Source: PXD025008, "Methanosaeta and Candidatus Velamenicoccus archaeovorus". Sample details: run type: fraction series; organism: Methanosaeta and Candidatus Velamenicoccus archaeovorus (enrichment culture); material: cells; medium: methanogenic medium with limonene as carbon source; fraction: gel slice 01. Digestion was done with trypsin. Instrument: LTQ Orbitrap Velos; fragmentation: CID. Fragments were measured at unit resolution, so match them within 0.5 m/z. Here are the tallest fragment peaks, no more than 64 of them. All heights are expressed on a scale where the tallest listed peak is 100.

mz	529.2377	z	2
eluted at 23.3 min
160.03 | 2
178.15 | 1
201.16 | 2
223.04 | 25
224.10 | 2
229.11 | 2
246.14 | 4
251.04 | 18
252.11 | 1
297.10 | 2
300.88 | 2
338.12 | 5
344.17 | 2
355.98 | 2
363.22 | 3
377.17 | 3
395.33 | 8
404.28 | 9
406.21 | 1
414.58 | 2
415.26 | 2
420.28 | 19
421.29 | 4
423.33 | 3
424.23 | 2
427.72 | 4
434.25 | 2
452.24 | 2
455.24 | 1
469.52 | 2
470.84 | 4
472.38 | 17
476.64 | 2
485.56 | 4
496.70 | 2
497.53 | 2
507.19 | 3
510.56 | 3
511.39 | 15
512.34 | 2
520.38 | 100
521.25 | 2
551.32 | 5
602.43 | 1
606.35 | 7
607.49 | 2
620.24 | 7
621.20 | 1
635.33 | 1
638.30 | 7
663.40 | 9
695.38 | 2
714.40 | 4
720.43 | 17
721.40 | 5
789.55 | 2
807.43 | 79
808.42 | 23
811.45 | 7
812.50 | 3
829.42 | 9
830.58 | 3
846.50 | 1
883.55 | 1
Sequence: DLDYQTM[Oxidation]R, probability 0.90
Modifications: oxidation on M7 | Chemical formula: C43H68N12O17S | Theoretical neutral mass: 1056.4546 Da | Error: +5.9 ppm | Measured neutral mass: 1056.461 Da | Residues the ladder does not order: D1-L2, T6-R8
Fragment annotation: 201.16 a2+, 229.11 b2+, 344.17 b3+, 415.26 y6++, 423.33 y3+, 507.19 b4+, 520.38 parent-H2O++, 551.32 y4+, 714.40 y5+, 811.45 y6-H2O+, 829.42 y6+, 830.58 y6+ isotope